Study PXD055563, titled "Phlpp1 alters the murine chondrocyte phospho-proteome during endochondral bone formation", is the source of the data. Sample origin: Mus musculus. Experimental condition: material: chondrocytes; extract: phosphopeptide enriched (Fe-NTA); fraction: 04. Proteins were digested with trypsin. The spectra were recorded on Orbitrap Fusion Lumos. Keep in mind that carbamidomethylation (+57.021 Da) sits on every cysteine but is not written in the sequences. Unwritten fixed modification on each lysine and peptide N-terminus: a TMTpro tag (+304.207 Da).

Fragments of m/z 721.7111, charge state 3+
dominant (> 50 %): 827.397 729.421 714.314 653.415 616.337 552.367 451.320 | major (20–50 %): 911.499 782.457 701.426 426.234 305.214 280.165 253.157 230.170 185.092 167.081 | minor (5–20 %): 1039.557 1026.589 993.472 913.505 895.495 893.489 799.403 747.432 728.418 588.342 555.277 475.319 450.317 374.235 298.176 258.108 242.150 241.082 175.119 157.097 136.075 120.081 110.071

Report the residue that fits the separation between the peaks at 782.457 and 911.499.
The spacing of 129.042 matches glutamate (E), whose residue mass is 129.043.

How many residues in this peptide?
Length: 14 residues.

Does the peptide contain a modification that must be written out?
Yes, specifically phosphorylation on S1.

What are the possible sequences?
1. S[Phospho]GGQLPSLQEETTK | 0.99

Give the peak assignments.
y1 = 451.320, y2 = 552.367, y3 = 653.415, y4 = 782.457, y5 = 911.499, y6 = 1039.557, b4 = 714.314, b5 = 827.397, y5-18 = 893.489, b4-98 = 616.337, b5-98 = 729.421, b7-98 = 913.505, b7-18 = 993.472, b8-98 = 1026.589, a5 = 799.403, PS-28 internal = 157.097, PS-18 internal = 167.081, PS internal = 185.092, QL internal = 242.150, QE internal = 258.108, LPS-18 internal = 280.165, LPS internal = 298.176, QLPS internal = 426.234, PSLQE internal = 555.277, cleaved tag = 305.214

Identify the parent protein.
Family with sequence similarity 171, member A1 (Fam171a1, A2ATK9), residues 824 to 837.

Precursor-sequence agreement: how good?
The calculated m/z comes out at 721.7112, for an error of -0.1 ppm.

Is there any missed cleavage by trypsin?
None present.